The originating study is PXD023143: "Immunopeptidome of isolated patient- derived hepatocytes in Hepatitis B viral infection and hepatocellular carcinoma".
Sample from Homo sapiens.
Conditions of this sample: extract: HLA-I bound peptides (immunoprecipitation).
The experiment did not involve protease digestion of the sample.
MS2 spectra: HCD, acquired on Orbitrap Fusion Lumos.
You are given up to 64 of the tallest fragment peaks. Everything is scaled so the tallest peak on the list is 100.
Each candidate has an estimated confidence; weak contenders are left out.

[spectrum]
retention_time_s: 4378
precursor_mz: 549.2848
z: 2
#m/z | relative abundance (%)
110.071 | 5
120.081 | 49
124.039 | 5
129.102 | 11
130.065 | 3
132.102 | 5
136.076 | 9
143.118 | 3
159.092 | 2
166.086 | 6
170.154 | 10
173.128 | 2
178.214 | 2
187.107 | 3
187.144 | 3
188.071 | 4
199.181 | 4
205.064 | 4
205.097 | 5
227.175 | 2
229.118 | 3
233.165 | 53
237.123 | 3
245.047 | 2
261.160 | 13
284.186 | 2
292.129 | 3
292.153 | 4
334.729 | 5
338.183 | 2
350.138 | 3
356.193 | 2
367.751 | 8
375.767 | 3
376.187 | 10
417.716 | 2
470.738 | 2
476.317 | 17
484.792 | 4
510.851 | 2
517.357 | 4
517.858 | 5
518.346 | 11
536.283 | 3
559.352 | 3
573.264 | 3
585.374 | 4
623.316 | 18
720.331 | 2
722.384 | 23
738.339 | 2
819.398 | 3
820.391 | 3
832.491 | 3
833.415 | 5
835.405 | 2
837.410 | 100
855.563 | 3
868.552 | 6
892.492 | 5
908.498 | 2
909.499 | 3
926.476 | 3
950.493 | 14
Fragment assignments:
536.283 → y4
623.316 → y5 +S
722.384 → y6 +V
837.410 → y7 +D
950.493 → y8 +L
261.160 → b2 +FL
376.187 → b3 +D
833.415 → b7
819.398 → y7-H2O
820.391 → y7-NH3
233.165 → a2
187.107 → int(VS)
229.118 → int(LD)
120.081 → immonium F
Proposed peptide: FLDVSRDFV - secure
Elemental formula: C51H76N12O15; Mass error: -0.2 ppm; Intensity explained: 58%; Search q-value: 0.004; Protein match: F-box/WD repeat-containing protein 5 (FBXW5, Q969U6); Position in protein: 476-484; Observed mass: 1096.555 Da; Residues whose order the peaks leave open: R6-D7, F8-V9